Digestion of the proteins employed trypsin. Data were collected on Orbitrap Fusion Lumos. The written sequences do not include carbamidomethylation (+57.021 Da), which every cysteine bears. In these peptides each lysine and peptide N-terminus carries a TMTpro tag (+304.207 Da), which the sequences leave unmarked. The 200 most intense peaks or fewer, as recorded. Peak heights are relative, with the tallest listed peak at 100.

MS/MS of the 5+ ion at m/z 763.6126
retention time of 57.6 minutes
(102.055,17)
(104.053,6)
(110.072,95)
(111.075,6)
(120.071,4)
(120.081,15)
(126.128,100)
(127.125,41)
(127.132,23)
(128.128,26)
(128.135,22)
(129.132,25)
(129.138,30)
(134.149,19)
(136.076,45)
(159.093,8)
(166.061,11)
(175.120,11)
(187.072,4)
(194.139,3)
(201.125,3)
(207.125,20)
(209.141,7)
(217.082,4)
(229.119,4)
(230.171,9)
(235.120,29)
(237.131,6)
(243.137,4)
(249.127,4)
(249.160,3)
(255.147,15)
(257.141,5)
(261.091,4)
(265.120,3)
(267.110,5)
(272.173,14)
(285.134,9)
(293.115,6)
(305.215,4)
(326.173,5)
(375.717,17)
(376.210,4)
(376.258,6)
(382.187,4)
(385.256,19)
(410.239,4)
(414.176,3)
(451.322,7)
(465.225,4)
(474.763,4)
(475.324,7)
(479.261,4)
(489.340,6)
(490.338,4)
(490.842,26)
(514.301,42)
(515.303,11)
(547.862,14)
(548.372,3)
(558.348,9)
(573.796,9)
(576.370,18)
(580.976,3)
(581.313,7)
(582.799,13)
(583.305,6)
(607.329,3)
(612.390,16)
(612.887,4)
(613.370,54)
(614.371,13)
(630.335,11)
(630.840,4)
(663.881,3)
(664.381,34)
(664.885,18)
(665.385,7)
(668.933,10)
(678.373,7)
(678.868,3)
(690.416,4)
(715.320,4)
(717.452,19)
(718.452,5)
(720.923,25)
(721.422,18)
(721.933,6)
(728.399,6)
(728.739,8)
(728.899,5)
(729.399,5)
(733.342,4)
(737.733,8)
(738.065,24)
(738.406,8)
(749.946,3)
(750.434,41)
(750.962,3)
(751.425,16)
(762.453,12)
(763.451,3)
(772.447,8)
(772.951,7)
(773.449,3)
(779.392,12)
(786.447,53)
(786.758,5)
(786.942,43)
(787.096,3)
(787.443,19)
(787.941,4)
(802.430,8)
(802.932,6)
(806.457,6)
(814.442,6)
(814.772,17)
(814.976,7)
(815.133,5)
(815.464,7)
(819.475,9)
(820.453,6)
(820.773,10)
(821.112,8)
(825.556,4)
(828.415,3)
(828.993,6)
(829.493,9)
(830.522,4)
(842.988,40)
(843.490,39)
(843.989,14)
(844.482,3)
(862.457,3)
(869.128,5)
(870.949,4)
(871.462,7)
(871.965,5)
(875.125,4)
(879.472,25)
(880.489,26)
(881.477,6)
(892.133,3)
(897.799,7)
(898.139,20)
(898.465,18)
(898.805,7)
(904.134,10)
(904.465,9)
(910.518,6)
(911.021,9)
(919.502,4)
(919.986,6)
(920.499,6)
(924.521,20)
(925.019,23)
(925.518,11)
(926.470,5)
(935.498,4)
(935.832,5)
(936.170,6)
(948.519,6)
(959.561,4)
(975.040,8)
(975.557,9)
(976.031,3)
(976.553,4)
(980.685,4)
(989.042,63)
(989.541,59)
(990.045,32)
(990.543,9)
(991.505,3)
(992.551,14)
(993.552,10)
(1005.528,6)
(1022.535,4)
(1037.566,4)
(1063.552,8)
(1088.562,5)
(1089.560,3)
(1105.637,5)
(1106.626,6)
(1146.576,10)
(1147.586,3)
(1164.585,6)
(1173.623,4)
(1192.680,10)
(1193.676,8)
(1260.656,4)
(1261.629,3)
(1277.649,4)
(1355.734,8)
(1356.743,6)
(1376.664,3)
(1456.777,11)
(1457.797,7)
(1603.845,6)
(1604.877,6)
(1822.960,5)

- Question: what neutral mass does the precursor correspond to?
  By the relation M = (m/z − 1.00728) × 5, M is 3813.027 Da.

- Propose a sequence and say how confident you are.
  AILDIERPDLMIYEPHFTYSLLEHVELPR [99%]

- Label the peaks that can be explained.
  E immonium at 102.06, M immonium at 104.05, H immonium at 110.07, H immonium isotope at 111.08, F immonium at 120.08, reporter ion at 126.13, reporter ion at 127.13, reporter ion at 127.13, reporter ion at 128.13, reporter ion at 128.14, reporter ion at 129.13, reporter ion at 129.14, reporter ion at 134.15, Y immonium at 136.08, y1 at 175.12, internal SL at 201.13, internal PH-CO at 207.13, internal LD at 229.12, internal PH at 235.12, y2-NH3 at 255.15, internal HF-CO at 257.14, internal TY at 265.12, internal EH at 267.11, y2 at 272.17, internal HF at 285.13, internal YE at 293.12, tag ion at 305.22, internal PDL at 326.17, y6²⁺ at 375.72, b1 at 376.26, internal PHF at 382.19, y3 at 385.26, internal LEHV at 479.26, b2 at 489.34, y4 at 514.30, y4 isotope at 515.30, b7²⁺ at 558.35, y14³⁺ at 580.98, y14³⁺ isotope at 581.31, y5 at 613.37, y5 isotope at 614.37, b9²⁺ at 664.38, b9²⁺ isotope at 664.89, b9²⁺ 2nd isotope at 665.39, y11²⁺ at 678.37, b4 at 717.45, b4 isotope at 718.45, b10²⁺ at 720.92, b10²⁺ isotope at 721.42, b16³⁺ at 737.73, y6 at 750.43, b11²⁺ at 786.45, b17³⁺ at 786.76, b11²⁺ isotope at 786.94, b17³⁺ isotope at 787.10, b11²⁺ 2nd isotope at 787.44, b11²⁺ 3rd isotope at 787.94, y13²⁺ at 802.43, y13²⁺ isotope at 802.93, b18³⁺ at 820.45, b5 at 830.52, b12²⁺ at 842.99, b12²⁺ isotope at 843.49, b12²⁺ 2nd isotope at 843.99, y7-NH3 at 862.46, y14²⁺ at 870.95, y7 at 879.47, y15²⁺ at 919.50, b13²⁺ at 924.52, b13²⁺ isotope at 925.02, b13²⁺ 2nd isotope at 925.52, b6 at 959.56, b14²⁺ at 989.04, b14²⁺ isotope at 989.54, b14²⁺ 2nd isotope at 990.05, b14²⁺ 3rd isotope at 990.54, y8 at 992.55, y8 isotope at 993.55, b15²⁺ at 1037.57, y9 at 1105.64, y10 at 1192.68, y10 isotope at 1193.68, y11 at 1355.73, y11 isotope at 1356.74, y12 at 1456.78, y13 at 1603.85

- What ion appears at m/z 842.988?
  The peak at m/z 842.988 is b12²⁺: the first 12 residues (AILDIERPDLMI), charge 2+.

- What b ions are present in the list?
  b1, b2, b4, b5, b6, b7, b9, b10, b11, b12, b13, b14, b15, b16, b17 and b18.